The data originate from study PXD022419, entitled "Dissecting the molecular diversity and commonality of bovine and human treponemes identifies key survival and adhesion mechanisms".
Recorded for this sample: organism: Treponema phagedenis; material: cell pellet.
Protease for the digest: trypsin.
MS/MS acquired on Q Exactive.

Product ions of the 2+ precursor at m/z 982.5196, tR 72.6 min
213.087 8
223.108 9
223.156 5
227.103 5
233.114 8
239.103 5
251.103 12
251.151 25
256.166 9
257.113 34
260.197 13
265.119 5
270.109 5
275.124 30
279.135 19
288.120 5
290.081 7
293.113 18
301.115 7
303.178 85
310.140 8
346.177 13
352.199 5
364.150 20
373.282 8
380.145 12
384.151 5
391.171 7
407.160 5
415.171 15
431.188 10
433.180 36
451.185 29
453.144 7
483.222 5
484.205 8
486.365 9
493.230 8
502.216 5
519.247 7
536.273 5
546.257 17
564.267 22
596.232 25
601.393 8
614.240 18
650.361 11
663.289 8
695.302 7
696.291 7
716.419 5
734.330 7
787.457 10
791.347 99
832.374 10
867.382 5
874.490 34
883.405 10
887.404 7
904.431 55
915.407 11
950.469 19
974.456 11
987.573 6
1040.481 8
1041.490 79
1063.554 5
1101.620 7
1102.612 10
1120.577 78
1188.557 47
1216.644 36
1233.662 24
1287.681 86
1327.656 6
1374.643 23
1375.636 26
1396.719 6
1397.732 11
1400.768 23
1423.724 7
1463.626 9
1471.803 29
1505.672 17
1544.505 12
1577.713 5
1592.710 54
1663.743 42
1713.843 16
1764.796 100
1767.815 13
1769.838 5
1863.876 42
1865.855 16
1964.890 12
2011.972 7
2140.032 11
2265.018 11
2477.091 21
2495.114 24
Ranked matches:
  LSYEAIADNLSADDIILK, probability 99%
Mods: none
Precursor mass error: +4.9 ppm
Protein: AAA family ATPase (FUT82_11425, A0A0B7GT59)
Location: 305-322
Ions assigned: [(260.197, "y2"), (346.177, "b3-H2O"), (373.282, "y3"), (486.365, "y4"), (493.230, "b4"), (536.273, "a5"), (546.257, "b5-H2O"), (564.267, "b5"), (601.393, "y5"), (716.419, "y6"), (787.457, "y7"), (874.490, "y8"), (987.573, "y9"), (1101.620, "y10"), (1216.644, "y11"), (1287.681, "y12"), (1400.768, "y13"), (1471.803, "y14")]